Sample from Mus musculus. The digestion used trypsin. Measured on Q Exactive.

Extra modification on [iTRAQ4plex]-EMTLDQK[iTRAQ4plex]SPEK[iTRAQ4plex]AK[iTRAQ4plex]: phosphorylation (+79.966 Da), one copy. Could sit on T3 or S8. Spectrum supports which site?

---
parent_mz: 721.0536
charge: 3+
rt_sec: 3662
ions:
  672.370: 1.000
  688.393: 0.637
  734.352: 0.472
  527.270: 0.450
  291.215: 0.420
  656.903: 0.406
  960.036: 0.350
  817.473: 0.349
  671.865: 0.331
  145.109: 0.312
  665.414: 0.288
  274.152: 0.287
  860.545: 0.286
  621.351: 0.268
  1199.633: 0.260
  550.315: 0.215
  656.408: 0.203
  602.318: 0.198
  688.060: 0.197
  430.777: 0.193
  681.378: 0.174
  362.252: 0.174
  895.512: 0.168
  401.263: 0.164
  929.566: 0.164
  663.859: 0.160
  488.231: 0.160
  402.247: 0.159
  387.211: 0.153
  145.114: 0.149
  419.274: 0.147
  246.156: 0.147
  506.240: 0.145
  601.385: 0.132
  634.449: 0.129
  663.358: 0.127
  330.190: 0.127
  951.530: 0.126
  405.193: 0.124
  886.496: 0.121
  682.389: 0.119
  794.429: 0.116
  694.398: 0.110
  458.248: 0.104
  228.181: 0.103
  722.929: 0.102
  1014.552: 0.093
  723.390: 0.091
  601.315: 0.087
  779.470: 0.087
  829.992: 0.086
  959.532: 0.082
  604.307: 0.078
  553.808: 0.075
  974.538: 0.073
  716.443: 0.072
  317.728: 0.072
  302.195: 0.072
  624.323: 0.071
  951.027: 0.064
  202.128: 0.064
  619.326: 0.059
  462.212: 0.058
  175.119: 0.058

Putting the modification on S8 matches b3 at 506.240, b4 at 619.326 and b5 at 734.352; putting it on T3 does not. Result: site S8, [iTRAQ4plex]-EMTLDQK[iTRAQ4plex]S[Phospho]PEK[iTRAQ4plex]AK[iTRAQ4plex].

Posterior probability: 99%
What each peak is:
y1 +K[iTRAQ4plex]	291.215
y2 +A	362.252
y3 +K[iTRAQ4plex]	634.449
y3^2	317.728
y5 +PE	860.545
y5^2	430.777
b1 +[iTRAQ4plex]-E	274.152
b2 +M	405.193
b3 +T	506.240
b4 +L	619.326
b5 +D	734.352
y6-H3PO4	929.566
y7-H3PO4^2	601.385
y8-H3PO4^2	665.414
y9-H3PO4^2	722.929
y10-H3PO4^2	779.470
y11-H3PO4^2	829.992
y12-H3PO4^2	895.512
b3-H2O	488.231
b4-H2O	601.315
b8-H3PO4^2	602.318
a1	246.156
precursor-H3PO4^3	688.393
whole tag	145.109